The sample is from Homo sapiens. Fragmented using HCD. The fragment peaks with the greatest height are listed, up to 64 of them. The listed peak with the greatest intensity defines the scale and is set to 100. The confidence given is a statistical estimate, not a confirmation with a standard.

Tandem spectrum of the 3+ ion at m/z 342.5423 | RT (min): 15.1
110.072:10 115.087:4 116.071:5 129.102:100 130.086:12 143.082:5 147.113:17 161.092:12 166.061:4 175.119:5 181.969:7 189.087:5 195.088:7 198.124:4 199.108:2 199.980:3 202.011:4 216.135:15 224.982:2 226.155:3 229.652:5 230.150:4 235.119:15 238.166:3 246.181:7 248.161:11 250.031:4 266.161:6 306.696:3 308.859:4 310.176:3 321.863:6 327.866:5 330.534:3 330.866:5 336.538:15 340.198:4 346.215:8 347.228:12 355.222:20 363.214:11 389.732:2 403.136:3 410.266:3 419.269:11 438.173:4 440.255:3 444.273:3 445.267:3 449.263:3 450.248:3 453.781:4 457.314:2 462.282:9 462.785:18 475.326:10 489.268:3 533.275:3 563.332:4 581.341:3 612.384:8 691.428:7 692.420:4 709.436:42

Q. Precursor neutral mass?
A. By the relation M = (m/z − 1.00728) × 3, M is 1024.605 Da.

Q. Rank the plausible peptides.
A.
1. TSKPHKVTK - 99%

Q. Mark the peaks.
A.
* 110.07 = imm(H)
* 116.07 = y2-NH3²⁺
* 129.10 = y1-H2O
* 130.09 = y1-NH3
* 147.11 = y1
* 161.09 = a2
* 189.09 = b2
* 198.12 = int SK-H2O
* 199.11 = b4-NH3²⁺
* 216.14 = int SK
* 226.16 = int KP
* 229.65 = y4-NH3²⁺
* 230.15 = y2-H2O
* 235.12 = int PH
* 238.17 = y4²⁺
* 248.16 = y2
* 266.16 = int HK
* 306.70 = y5²⁺
* 308.86 = y8³⁺
* 336.54 = precursor-H2O³⁺
* 340.20 = b6²⁺
* 346.22 = y6-H2O²⁺
* 347.23 = y3
* 355.22 = y6²⁺
* 363.21 = int KPH
* 389.73 = b7²⁺
* 410.27 = y7-H2O²⁺
* 419.27 = y7²⁺
* 440.26 = b8²⁺
* 450.25 = int SKPH
* 453.78 = y8-H2O²⁺
* 457.31 = y4-H2O
* 462.28 = int PHKV
* 462.79 = y8²⁺
* 475.33 = y4
* 563.33 = int PHKVT
* 612.38 = y5
* 691.43 = y6-H2O
* 709.44 = y6